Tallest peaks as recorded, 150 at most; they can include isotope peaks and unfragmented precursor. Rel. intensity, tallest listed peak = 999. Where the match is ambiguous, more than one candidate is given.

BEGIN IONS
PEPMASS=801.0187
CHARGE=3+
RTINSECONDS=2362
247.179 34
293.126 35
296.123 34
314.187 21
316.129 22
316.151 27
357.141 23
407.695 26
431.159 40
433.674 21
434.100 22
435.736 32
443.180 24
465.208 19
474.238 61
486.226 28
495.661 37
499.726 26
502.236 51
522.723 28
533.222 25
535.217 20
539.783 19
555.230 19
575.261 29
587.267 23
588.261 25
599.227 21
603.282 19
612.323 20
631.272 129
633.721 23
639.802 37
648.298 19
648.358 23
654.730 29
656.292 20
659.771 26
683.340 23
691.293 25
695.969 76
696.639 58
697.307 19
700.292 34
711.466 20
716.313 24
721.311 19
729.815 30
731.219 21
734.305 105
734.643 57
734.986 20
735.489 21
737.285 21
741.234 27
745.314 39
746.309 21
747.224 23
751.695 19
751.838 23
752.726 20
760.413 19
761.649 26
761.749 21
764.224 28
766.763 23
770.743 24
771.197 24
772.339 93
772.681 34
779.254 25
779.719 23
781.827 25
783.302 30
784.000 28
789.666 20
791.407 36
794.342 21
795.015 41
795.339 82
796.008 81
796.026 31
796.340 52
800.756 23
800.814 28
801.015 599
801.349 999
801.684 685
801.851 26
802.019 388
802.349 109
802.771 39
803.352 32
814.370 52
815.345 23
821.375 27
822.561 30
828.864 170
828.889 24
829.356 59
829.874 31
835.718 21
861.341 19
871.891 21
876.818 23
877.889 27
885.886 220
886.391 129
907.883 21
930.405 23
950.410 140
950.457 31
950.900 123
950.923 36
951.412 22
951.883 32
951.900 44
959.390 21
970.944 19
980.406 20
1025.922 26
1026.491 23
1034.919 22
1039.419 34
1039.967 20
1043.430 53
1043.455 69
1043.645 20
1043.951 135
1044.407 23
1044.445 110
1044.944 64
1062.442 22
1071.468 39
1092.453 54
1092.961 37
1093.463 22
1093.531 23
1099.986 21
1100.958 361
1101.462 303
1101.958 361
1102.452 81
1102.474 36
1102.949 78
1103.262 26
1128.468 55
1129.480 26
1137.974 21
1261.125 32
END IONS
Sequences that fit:
1) SLDWENPTEREDDSDKYC[Propionamide]K, probability 99%
Modified residues: propionamide on C18 | Bond coverage: 11 of 18 | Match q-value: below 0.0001 | Protein: Glycogen debranching enzyme (AGL, P35573) | Observed mass: 2400.034 Da | Stretches of unproven order: S1-L2, P7-T8, E9-E11, S14-D15, Y17-K19
Assignments: 316.151 (b3), 407.695 (y6²⁺), 431.159 (internal-DWE), 465.208 (y7²⁺), 474.238 (a4), 502.236 (b4), 522.723 (y8²⁺), 603.282 (a5), 612.323 (y4), 631.272 (b5), 656.292 (y10-H2O²⁺), 695.969 (y16³⁺), 721.311 (y11-NH3²⁺), 729.815 (y11²⁺), 734.305 (y17³⁺), 734.643 (y17³⁺ isotope), 745.314 (b6), 794.342 (b13²⁺), 795.015 (precursor-H2O³⁺), 795.339 (precursor-NH3³⁺), 801.015 (precursor³⁺), 801.349 (precursor³⁺ isotope), 801.684 (precursor³⁺ 2nd isotope), 802.019 (precursor³⁺ 3rd isotope), 814.370 (y6), 828.864 (y13²⁺), 885.886 (y14²⁺), 886.391 (y14²⁺ isotope), 950.410 (y15²⁺), 950.900 (b16-NH3²⁺), 959.390 (b16²⁺), 1034.919 (y16-NH3²⁺), 1043.455 (y16²⁺), 1043.951 (y16²⁺ isotope), 1044.445 (y16²⁺ 2nd isotope), 1044.944 (y16²⁺ 3rd isotope), 1092.453 (y17-NH3²⁺), 1092.961 (y17-NH3²⁺ isotope), 1093.463 (y17-NH3²⁺ 2nd isotope), 1100.958 (y17²⁺), 1101.462 (y17²⁺ isotope), 1101.958 (y17²⁺ 2nd isotope), 1102.452 (y17²⁺ 3rd isotope)

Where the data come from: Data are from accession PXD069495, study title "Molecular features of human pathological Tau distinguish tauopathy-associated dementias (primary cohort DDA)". The sample analysed here came from Homo sapiens. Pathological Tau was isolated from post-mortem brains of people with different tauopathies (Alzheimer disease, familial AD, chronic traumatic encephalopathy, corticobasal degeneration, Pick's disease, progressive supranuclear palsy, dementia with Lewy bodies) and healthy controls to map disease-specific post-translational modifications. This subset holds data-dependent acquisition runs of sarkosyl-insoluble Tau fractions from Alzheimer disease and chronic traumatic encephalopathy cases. The sample: material: cerebral cortex; clinical group: Alzheimer disease; extract: sarkosyl-insoluble fraction. The proteins had been digested by trypsin. For these measurements the instrument was timsTOF Pro.